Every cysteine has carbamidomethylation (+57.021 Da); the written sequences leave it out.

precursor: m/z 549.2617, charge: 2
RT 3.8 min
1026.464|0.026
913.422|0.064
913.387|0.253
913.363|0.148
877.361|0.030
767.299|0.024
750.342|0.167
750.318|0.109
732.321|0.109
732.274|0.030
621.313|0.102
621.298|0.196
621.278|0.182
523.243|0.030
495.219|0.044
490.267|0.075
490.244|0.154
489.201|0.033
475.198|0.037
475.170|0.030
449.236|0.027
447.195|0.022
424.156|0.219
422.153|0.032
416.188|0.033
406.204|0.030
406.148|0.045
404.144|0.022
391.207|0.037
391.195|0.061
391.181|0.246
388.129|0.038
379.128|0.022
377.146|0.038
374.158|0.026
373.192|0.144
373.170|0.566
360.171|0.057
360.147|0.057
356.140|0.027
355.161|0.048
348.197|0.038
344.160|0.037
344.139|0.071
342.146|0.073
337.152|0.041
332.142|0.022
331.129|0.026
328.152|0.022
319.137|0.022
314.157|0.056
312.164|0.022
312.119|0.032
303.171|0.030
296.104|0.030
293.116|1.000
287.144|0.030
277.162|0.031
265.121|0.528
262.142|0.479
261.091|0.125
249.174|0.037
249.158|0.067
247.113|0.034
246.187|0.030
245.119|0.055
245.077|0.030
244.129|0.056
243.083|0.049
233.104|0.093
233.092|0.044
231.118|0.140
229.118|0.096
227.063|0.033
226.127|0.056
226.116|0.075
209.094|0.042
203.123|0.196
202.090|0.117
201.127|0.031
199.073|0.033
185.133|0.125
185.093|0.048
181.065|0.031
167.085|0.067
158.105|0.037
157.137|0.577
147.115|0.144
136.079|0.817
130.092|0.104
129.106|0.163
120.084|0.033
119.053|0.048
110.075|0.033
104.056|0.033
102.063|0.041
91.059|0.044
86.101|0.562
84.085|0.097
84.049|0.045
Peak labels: y1 147.115, y2 262.142, y3 391.181, y4 490.244, y5 621.298, y6 750.342, y7 913.387, y8 1026.464, b2 185.133, b3 348.197, y1-H2O 129.106, y1-NH3 130.092, y2-H2O 244.129, y2-NH3 245.119, y3-H2O 373.170, y3-NH3 374.158, y6-H2O 732.321, a2 157.137, YEM-H2O internal 406.148, LYE internal 406.204, YEM internal 424.156, EMVE internal 489.201, Imm-M 104.056, Imm-Y 136.079
Best match: ALYEMVEDK
How sure: high
Molecular formula: C48H76N10O17S
Explained intensity: 44%
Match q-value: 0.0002
Species: Helicobacter pylori
Neutral mass: 1096.509 Da
Order not fixed by the main ion series: none

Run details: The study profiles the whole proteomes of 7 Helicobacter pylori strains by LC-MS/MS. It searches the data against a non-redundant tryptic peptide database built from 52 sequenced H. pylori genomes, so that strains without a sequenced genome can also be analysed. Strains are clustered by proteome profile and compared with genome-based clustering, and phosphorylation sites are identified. Recorded for this sample: organism: Helicobacter pylori. Proteins were digested with trypsin.